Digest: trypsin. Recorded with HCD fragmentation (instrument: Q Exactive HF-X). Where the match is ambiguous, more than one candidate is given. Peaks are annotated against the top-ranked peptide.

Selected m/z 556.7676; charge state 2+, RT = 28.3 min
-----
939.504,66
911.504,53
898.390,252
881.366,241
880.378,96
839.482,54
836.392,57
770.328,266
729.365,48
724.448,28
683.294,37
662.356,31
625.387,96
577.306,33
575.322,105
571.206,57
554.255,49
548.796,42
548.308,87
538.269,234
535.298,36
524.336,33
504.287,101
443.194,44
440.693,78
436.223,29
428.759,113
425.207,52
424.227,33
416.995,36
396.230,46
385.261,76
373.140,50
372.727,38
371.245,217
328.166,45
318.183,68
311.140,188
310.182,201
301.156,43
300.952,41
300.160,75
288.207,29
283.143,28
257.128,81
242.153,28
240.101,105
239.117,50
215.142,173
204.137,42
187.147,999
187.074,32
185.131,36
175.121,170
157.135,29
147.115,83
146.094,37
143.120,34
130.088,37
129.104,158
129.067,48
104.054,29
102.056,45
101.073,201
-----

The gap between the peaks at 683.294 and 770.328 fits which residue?
The spacing of 87.034 matches serine (S), whose residue mass is 87.032.

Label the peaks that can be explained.
147.12 = y1, 310.18 = y2, 425.21 = y3, 554.26 = y4, 683.29 = y5, 770.33 = y6, 898.39 = y7, 215.14 = b2, 129.10 = y1-18, 130.09 = y1-17, 880.38 = y7-18, 881.37 = y7-17, 440.69 = y7-18^2, 187.15 = a2, 242.15 = int LQ, 101.07 = immonium Q, 102.06 = immonium E

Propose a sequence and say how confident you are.
TLQSEEDYK
ID confidence: 99%
Runners-up: none
Looks chimeric with: KYDGLSGDNGSASVNGK [z=3] - 204.14 = y2, 318.18 = y3, 504.29 = y5, 575.32 = y6, 577.31 = b5, 662.36 = y7, 836.39 = b8